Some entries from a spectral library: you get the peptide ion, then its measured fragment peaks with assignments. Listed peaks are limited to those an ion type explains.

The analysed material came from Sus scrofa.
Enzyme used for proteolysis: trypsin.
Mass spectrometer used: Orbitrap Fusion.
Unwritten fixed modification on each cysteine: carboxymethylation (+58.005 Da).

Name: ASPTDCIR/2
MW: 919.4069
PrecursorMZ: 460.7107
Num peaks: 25
131.081 13 a2
157.096 2 int(SP-CO)
158.092 2 y1-NH3
159.076 10 b2
167.081 2 int(SP-H2O)
171.112 9 int(PT-CO)
175.118 9 y1
185.091 1 int(SP)
199.107 7 int(PT)
277.048 3 int(DC)
288.202 3 y2
296.125 1 int(PTD-H2O)
314.136 1 int(PTD)
372.671 3 y6-H2O++
381.676 100 y6++
416.188 2 y7-H2O++
425.193 3 y7++
449.217 12 y3
451.708 1 p-H2O++
475.149 1 int(PTDC)
564.244 29 y4
647.283 3 y5-H2O
665.292 49 y5
744.329 2 y6-H2O
762.344 32 y6
Est. probability: 0.99

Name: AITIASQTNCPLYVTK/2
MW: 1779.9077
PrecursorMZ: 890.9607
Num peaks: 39
147.112 7 y1
157.133 29 a2
185.128 18 b2
187.143 31 int(IT-CO)
215.139 21 int(IT)
230.150 6 y2-H2O
248.160 53 y2
268.165 62 b3-H2O
286.176 80 b3
347.229 37 y3
371.265 12 a4
374.208 7 int(PLY)
381.249 50 b4-H2O
399.260 17 b4
442.300 9 a5
452.287 14 b5-H2O
470.297 16 b5
510.292 26 y4
539.320 9 b6-H2O
682.833 5 y12-H2O++
720.428 50 y6
739.864 8 y13-NH3++
881.442 27 y7
995.485 39 y8
1043.477 6 b10-H2O
1061.494 10 b10
1096.532 76 y9
1207.564 24 y10-NH3
1224.594 25 y10
1293.608 10 y11-H2O
1294.604 16 y11-NH3
1311.624 100 y11
1364.645 13 y12-H2O
1365.645 17 y12-NH3
1382.657 80 y12
1383.661 84 y12 isotope
1495.737 10 y13
1496.745 11 y13 isotope
1596.794 8 y14
Est. probability: 0.99